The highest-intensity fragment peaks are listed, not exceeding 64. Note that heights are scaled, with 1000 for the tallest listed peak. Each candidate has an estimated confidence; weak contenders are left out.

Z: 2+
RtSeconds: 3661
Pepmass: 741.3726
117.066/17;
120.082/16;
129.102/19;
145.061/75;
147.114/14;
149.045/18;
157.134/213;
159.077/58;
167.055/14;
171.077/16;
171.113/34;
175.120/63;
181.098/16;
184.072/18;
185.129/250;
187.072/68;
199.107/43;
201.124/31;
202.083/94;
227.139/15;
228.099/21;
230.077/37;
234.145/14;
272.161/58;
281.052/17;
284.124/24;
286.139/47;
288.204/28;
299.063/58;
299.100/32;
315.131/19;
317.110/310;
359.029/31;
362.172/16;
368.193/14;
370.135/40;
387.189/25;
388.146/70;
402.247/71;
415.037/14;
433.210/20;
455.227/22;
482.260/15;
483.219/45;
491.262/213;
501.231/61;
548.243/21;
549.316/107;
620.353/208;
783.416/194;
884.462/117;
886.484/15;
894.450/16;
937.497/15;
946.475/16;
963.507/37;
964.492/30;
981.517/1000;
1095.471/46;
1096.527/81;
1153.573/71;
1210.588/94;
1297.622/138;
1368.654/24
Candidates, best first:
1) LASGGDPTYAFNIR, 0.99
Calculated monoisotopic mass: 1480.7310 Da; Precursor error: -0.3 ppm; Bond coverage: 12 of 13; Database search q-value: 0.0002; Measured neutral mass: 1480.731 Da
Peaks accounted for: 981.517 [y8], 317.110 [internal-SGGD], 185.129 [b2], 491.262 [y8(2+)], 157.134 [a2], 620.353 [y5], 783.416 [y6], 1297.622 [y12], 884.462 [y7], 549.316 [y4], 1210.588 [y11], 202.083 [internal-SGG], 145.061 [internal-SG], 1153.573 [y10], 402.247 [y3], 175.120 [y1], 501.231 [b6], 272.161 [b3], 159.077 [internal-AS], 483.219 [b6-H2O], 199.107 [internal-PT], 230.077 [internal-GGD], 963.507 [y8-H2O], 171.113 [internal-PT-CO], 964.492 [y8-NH3], 288.204 [y2], 1368.654 [y13], 433.210 [internal-PTYA], 184.072 [internal-SGG-H2O], 117.066 [internal-SG-CO], 181.098 [internal-PT-H2O], 120.082 [immonium F], 362.172 [internal-PTY], 482.260 [y8-H2O(2+)], 368.193 [b5-H2O]

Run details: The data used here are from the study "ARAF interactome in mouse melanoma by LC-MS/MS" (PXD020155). Species: Mus musculus. The study asks which proteins bind ARAF in NRAS-mutated mouse melanoma cells. Endogenous ARAF was immunoprecipitated from ARAF-only cells (BRAF and CRAF double knockout, 5 replicates) and from control cells with shRNA knockdown of ARAF (4 replicates). The immune complexes were compared by label-free quantitative LC-MS/MS. Recorded for this sample: strain: NRAS-mutated mouse melanoma cells; material: cultured melanoma cells; medium: HAM F-12 with 10% fetal bovine serum; extract: anti-ARAF immunoprecipitation, on-bead tryptic digest. The enzyme used for digestion was trypsin. Spectra were acquired by HCD fragmentation; the instrument was Q Exactive HF-X.